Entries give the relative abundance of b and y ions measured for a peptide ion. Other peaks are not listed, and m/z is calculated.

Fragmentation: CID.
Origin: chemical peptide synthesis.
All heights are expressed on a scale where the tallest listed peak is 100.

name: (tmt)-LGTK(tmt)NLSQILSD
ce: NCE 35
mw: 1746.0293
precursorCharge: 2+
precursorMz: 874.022
MZ: [343.254, 400.276, 501.323, 543.358, 575.304, 586.874, 650.903, 702.898, 707.445, 763.987, 775.420, 807.503, 858.581, 972.624, 1085.708, 1172.740, 1246.720, 1300.799, 1404.790, 1413.883]
y: [38, 2, 1, 7, 1, 6, 83, 5, 100, 90, 3, 49, 3, 2, 4, 3, 1, 3, 47, 1]
assignment: ["b1", "b2", "b3", "b6^2", "y5", "b7^2", "b8^2", "y11^2", "b9^2", "b10^2", "y7", "b11^2", "b4", "b5", "b6", "b7", "y9", "b8", "y11", "b9"]

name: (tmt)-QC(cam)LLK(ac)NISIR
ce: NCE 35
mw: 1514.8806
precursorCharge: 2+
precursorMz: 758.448
MZ: [288.203, 301.685, 358.229, 375.235, 386.737, 443.279, 457.770, 488.319, 514.792, 518.259, 571.334, 579.837, 602.362, 614.850, 631.344, 671.392, 744.428, 772.468, 885.552, 914.533, 998.636, 1028.576, 1141.660, 1158.666, 1228.692, 1341.776]
y: [5, 12, 46, 21, 8, 10, 18, 29, 19, 35, 31, 5, 46, 39, 51, 16, 93, 45, 54, 61, 38, 71, 74, 100, 26, 27]
assignment: ["y2", "y5^2", "b1", "y3", "y6^2", "y7^2", "b5^2", "y4", "b6^2", "b2", "b7^2", "y9^2", "y5", "b8^2", "b3", "b9^2", "b4", "y6", "y7", "b5", "y8", "b6", "b7", "y9", "b8", "b9"]

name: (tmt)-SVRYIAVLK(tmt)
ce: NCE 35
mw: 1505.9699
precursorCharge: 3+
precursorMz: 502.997
MZ: [245.184, 286.690, 317.202, 330.236, 368.221, 376.276, 386.778, 416.271, 424.763, 460.282, 468.310, 489.360, 509.816, 546.361, 566.358, 572.372, 588.428, 595.895, 659.465, 772.549, 848.519, 919.556, 935.613, 1018.625, 1131.709]
y: [2, 37, 4, 2, 20, 80, 2, 17, 13, 39, 2, 100, 15, 4, 28, 2, 43, 7, 39, 11, 7, 4, 9, 4, 4]
assignment: ["y2^2", "b3^2", "b1", "y4^2", "b4^2", "y1", "y5^2", "b2", "b5^2", "b6^2", "y6^2", "y2", "b7^2", "y7^2", "b8^2", "b3", "y3", "y8^2", "y4", "y5", "b5", "b6", "y6", "b7", "b8"]

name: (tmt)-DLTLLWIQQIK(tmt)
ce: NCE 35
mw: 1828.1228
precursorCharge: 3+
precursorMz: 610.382
MZ: [309.213, 373.242, 376.276, 429.784, 458.281, 489.360, 522.824, 579.366, 617.418, 672.413, 686.432, 745.477, 785.497, 858.561, 971.576, 1084.660, 1212.719]
y: [4, 7, 100, 7, 1, 46, 10, 6, 14, 7, 3, 18, 17, 4, 21, 17, 3]
assignment: ["y3^2", "y4^2", "y1", "y5^2", "b2", "y2", "y6^2", "y7^2", "y3", "b4", "y9^2", "y4", "b5", "y5", "b6", "b7", "b8"]

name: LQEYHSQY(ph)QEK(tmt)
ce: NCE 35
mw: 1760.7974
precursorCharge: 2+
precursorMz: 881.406
MZ: [371.193, 376.276, 379.677, 502.736, 505.318, 534.256, 546.252, 565.221, 614.782, 633.377, 671.315, 696.313, 758.347, 760.835, 824.864, 876.407, 886.405, 1004.465, 1091.497, 1129.435, 1228.556, 1257.494, 1386.536, 1391.619]
y: [5, 22, 1, 1, 11, 6, 3, 2, 47, 20, 35, 40, 16, 16, 18, 2, 2, 5, 100, 7, 26, 7, 10, 3]
assignment: ["b3", "y1", "b6^2", "y5^2", "y2", "b4", "y6^2", "b8^2", "y7^2", "y3", "b5", "y8^2", "b6", "y9^2", "y10^2", "y4", "b7", "y5", "y6", "b8", "y7", "b9", "b10", "y8"]

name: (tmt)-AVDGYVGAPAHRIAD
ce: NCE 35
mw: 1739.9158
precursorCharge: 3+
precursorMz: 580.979
MZ: [205.082, 301.207, 306.167, 318.166, 341.685, 390.212, 400.276, 425.730, 454.241, 474.267, 503.775, 515.303, 572.324, 585.307, 611.326, 613.817, 634.335, 671.331, 682.363, 712.386, 720.865, 735.387, 768.928, 779.416, 804.446, 834.456, 850.453, 891.477, 907.474, 962.514, 1006.543]
y: [1, 3, 8, 2, 2, 49, 3, 11, 20, 11, 26, 36, 39, 1, 18, 6, 9, 2, 15, 9, 3, 80, 3, 100, 3, 16, 4, 23, 24, 28, 4]
assignment: ["y2", "b1", "y5^2", "y3", "y6^2", "y7^2", "b2", "y8^2", "y9^2", "y4", "y10^2", "b3", "b4", "y11^2", "y5", "y12^2", "b11^2", "y13^2", "y6", "b12^2", "y14^2", "b5", "b13^2", "y7", "b14^2", "b6", "y8", "b7", "y9", "b8", "y10"]